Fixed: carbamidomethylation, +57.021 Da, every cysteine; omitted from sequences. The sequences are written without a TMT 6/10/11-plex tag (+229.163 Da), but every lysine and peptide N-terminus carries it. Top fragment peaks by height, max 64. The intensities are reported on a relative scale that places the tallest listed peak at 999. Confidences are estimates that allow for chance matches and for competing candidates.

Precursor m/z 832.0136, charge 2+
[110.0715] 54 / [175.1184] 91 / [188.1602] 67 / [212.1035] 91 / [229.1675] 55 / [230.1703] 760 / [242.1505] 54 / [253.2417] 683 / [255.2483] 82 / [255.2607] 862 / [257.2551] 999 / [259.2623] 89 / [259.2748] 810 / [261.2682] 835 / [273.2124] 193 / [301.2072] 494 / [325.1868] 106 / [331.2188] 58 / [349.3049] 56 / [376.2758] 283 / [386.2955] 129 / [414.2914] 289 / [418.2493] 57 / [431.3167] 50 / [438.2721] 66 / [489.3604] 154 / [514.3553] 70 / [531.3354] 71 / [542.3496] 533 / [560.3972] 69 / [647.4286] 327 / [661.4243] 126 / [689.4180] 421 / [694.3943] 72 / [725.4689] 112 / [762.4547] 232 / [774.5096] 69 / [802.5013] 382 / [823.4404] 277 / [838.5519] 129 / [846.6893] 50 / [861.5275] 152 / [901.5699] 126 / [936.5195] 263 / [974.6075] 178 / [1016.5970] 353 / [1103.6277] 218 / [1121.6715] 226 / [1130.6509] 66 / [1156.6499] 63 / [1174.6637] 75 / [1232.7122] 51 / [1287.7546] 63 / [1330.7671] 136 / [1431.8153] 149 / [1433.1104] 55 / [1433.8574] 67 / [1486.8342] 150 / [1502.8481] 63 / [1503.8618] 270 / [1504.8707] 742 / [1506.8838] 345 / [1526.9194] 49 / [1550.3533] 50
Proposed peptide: ALQFLVDSAIK
Conf.: 99%
Modifications: only the fixed ones
Calculated mass: 1662.0122 Da
Precursor mass error: +0.3 ppm
Explained intensity: 42%
Bonds covered: 10 of 10
Observed mass: 1662.013 Da
Order taken from the database: none
Fragment matches: 376.2758 [y1+]; 489.3604 [y2+]; 560.3972 [y3+]; 647.4286 [y4+]; 762.4547 [y5+]; 861.5275 [y6+]; 974.6075 [y7+]; 1121.6715 [y8+]; 301.2072 [b1+]; 414.2914 [b2+]; 542.3496 [b3+]; 689.4180 [b4+]; 802.5013 [b5+]; 901.5699 [b6+]; 1016.5970 [b7+]; 1103.6277 [b8+]; 1174.6637 [b9+]; 1287.7546 [b10+]; 1232.7122 [y9-NH3+]; 1156.6499 [b9-H2O+]; 273.2124 [a1+]; 386.2955 [a2+]; 514.3553 [a3+]; 661.4243 [a4+]; 774.5096 [a5+]; 230.1703 [cleaved tag]

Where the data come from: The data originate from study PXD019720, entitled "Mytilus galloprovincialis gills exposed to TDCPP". The sample was sourced from Mytilus galloprovincialis. The sample: run type: fraction series; material: gills; mixed conditions: control, solvent control (acetone) and TDCPP 10 µg/L at 7 and 28 days; extract: high pH reversed-phase peptide fraction; fraction: fraction 7. Cleaved with trypsin. The experiment used LTQ Orbitrap Elite as its mass spectrometer.